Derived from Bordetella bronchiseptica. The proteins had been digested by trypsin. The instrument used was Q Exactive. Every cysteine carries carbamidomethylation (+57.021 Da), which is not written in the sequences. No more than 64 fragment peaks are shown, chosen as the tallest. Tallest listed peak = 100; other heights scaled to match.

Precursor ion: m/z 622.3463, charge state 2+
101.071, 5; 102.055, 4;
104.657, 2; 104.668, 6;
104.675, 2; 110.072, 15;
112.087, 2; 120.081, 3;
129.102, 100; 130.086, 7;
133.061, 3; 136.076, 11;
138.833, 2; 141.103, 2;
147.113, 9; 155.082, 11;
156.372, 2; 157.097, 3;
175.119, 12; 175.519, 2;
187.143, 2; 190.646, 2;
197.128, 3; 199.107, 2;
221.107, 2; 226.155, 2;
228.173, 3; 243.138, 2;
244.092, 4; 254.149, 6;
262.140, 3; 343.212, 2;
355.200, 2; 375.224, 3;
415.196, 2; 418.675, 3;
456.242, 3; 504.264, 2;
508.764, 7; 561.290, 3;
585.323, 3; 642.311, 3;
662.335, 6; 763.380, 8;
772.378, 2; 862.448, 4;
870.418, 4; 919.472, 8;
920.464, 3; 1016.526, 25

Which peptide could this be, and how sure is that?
{"VKPGVTTGELDK": 0.99}

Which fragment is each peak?
102.055,Imm-E
129.102,y1-H2O
130.086,y1-NH3
147.113,y1
228.173,b2
254.149,int. PGV
262.140,y2
355.200,int. PGVT
375.224,y3
456.242,int. PGVTT
504.264,y4
508.764,y10 2+
561.290,y5
662.335,y6
763.380,y7
862.448,y8
919.472,y9
1016.526,y10

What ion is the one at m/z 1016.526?
Ion y10 is the peak at m/z 1016.526: the last 10 residues (PGVTTGELDK), charge 1+.

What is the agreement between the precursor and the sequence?
Theoretical m/z 622.3483; mass error -3.1 ppm.